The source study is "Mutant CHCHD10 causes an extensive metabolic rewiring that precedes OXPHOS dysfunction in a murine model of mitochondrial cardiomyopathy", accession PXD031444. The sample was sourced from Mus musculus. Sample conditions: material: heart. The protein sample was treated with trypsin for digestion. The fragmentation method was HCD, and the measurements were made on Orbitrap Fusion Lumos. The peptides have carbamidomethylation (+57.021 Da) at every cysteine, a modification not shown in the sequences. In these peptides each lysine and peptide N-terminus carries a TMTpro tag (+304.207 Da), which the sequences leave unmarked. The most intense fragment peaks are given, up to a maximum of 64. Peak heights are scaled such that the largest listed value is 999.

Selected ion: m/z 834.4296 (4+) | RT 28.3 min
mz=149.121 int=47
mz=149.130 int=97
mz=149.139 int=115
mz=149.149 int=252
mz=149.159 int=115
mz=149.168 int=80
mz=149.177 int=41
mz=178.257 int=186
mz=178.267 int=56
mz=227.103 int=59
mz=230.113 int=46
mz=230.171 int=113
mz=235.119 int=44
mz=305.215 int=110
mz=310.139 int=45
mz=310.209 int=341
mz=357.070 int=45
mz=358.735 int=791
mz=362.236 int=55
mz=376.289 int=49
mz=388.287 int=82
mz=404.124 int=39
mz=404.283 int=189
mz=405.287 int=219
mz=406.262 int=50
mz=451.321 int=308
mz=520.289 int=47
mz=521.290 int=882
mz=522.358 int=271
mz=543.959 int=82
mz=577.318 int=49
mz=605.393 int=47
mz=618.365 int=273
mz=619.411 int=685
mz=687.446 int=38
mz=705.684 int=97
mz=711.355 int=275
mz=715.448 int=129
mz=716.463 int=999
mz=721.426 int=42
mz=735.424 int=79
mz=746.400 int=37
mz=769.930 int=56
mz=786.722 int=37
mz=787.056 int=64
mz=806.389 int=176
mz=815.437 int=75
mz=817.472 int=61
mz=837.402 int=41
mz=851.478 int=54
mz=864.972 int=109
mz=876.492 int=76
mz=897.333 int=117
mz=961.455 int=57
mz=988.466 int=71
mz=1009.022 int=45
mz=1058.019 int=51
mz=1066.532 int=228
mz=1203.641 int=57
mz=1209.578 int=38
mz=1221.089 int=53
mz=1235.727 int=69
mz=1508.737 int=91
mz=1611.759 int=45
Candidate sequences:
1. TDPQGKPHCVCQDPETCPPAK: 0.99
PTMs: only the fixed ones
Molecular formula: C123[13C]21H231N33[15N]6O44S3
Theoretical neutral mass: 3333.6726 Da
Precursor mass error: +5.0 ppm
Share of listed intensity explained: 68%
Cleavages seen: 15 of 20
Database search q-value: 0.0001
Protein: SPARC-like protein 1 (Sparcl1, P70663)
Organism: Mus musculus
Order not fixed by the main ion series: P3-Q4, G5-K6, P7-H8, C11-Q12, P14-E15
Fragment matches: y4 716.463; b2 521.290; y4^2 358.735; y3 619.411; y3^2 310.209; y1 451.321; b13^3 711.355; b6^2 618.365; y2 522.358; b13^2 1066.532; int(PQGK) 715.448; tag ion 305.215; b10^2 864.972; b9^3 543.959; b8^2 735.424; y5 876.492; b9^2 815.437; b6 1235.727; b15^3 13C 787.056; int(PE) 227.103; y8 1203.641; b16-H2O^2 1221.089; b13-NH3^2 1058.019; b1 406.262; b12^2 1009.022; int(PH) 235.119; int(CQD) 404.124; b15^3 786.722; b4 746.400